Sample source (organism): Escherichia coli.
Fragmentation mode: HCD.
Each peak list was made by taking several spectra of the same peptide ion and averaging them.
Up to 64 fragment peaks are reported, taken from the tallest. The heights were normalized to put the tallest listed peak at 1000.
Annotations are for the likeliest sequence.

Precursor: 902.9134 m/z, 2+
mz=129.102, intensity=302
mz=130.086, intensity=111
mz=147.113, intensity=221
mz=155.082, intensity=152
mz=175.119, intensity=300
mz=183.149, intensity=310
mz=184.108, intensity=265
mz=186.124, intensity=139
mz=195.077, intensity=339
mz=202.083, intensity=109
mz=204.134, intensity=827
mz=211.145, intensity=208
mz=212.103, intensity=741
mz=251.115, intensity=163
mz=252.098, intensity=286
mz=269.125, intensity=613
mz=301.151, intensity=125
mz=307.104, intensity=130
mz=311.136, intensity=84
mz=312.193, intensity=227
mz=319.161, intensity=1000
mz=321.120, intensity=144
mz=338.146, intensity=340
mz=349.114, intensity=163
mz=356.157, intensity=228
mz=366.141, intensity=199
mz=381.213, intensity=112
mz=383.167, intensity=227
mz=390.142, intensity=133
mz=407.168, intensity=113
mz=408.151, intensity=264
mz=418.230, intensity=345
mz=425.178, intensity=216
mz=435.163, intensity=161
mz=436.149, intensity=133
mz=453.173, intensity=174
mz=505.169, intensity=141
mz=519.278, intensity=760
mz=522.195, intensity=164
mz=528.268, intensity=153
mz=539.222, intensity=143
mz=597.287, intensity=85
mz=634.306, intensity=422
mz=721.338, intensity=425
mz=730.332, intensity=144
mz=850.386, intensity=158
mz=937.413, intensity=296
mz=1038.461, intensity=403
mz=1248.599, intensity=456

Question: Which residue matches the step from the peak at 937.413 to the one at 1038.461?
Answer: Gap: 101.048 | Match: threonine (T) | Residue mass: 101.048

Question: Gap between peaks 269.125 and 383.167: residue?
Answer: The step is 114.042; asparagine (N) has residue mass 114.043 and matches it.

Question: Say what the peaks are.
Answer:
  129.102 y1-H2O
  130.086 y1-NH3
  147.113 y1
  155.082 int(PG)
  183.149 int(PI-CO)
  184.108 a2
  186.124 y2-H2O
  195.077 b2-NH3
  202.083 int(NS)
  204.134 y2
  211.145 int(PI)
  212.103 b2
  251.115 b3-H2O
  252.098 b3-NH3
  269.125 b3
  301.151 y3-H2O
  312.193 int(PIT)
  319.161 y3
  356.157 int(PGNS)
  366.141 b4-NH3
  383.167 b4
  418.230 y4
  453.173 b5-NH3
  519.278 y5
  528.268 int(PITSE)
  539.222 b6-H2O
  634.306 y6
  721.338 y7
  850.386 y8
  937.413 y9
  1038.461 y10
  1248.599 y12

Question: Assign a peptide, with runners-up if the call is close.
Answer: NPGNSSPITSESN[+0.9840]TVDGK [high]

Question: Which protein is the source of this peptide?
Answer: Colicin I receptor (cirA, P17315), residues 303 to 320.

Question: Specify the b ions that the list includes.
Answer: b2, b3 and b4.